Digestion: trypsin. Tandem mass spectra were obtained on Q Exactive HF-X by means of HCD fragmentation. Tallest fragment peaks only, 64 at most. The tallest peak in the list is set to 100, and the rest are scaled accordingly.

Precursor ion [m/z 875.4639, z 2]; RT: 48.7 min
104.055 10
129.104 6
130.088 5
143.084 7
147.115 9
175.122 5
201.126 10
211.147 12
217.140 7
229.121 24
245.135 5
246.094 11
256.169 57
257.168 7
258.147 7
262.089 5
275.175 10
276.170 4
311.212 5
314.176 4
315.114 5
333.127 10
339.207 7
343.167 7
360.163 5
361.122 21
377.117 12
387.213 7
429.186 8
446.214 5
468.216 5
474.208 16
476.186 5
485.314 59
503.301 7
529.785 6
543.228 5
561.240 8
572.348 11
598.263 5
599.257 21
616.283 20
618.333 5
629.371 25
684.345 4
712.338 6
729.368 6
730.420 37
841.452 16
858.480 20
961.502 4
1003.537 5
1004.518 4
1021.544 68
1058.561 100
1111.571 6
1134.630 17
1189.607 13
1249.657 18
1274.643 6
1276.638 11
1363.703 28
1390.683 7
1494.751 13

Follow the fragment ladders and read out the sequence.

Precursor neutral mass is 1748.913 Da (m/z 875.4639, charge state 2+).

y series, reading in from the C-terminus, initial value water plus a proton (19.018):
y1 147.115: +128.097 = K
y2 275.175: +128.060 = Q
y4 485.314: +210.139 = a gap that could be L/I + P
y5 572.348: +87.034 = S
y6 629.371: +57.023 = G
y7 730.420: +101.049 = T
y8 858.480: +128.060 = Q
y9 1021.544: +163.064 = Y
y10 1134.630: +113.086 = L/I
y11 1249.657: +115.027 = D
y12 1363.703: +114.046 = N
y13 1494.751: +131.048 = M
How far from the last y ion to MH+? 255.17 = a gap that could be R + V

b ions, from the N-terminus, starting at a proton (1.007):
b2 143.084: +142.077 = perhaps A + A
b3 256.169: +113.085 = L/I
b4 387.213: +131.044 = M
b6 616.283: +229.070 = a gap that could be D + N
b7 729.368: +113.085 = L/I

Sequence with mass gaps: <gap 142.077>LMNDLYQTGS<gap 210.139>QK. Read L as L or I.

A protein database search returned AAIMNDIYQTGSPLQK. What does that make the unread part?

The gap of 142.077 is AA, calculated 142.074.
The gap of 210.139 is PL, calculated 210.137.
The peptide's calculated mass is 1748.877 Da.

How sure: 0.90
Peak annotations:
ion	m/z
imm. M	104.055
y1-H2O	129.104
y1-NH3	130.088
b2	143.084
y1	147.115
int. PL	211.147
int. IM-CO	217.140
int. IM	245.135
int. MN	246.094
b3	256.169
y2-NH3	258.147
y2	275.175
int. PLQ	339.207
int. NDI	343.167
int. MND	361.122
b4	387.213
y4	485.314
y5	572.348
b6-NH3	599.257
b6	616.283
y6	629.371
b7-NH3	712.338
b7	729.368
y7	730.420
y8-NH3	841.452
y8	858.480
y9-H2O	1003.537
y9-NH3	1004.518
y9	1021.544
y10	1134.630
y11	1249.657
y12	1363.703
y13	1494.751
Likely co-fragmented peptide: VEMNSMPTELDQVTR (2+, m/z 875.42): y1 175.122, b2 229.121, y2 276.170, b3 360.163, b4 474.208, y4 503.301, b5 561.240, y5 618.333, y8 961.502, y9 1058.561, y10 1189.607, y11 1276.638, y12 1390.683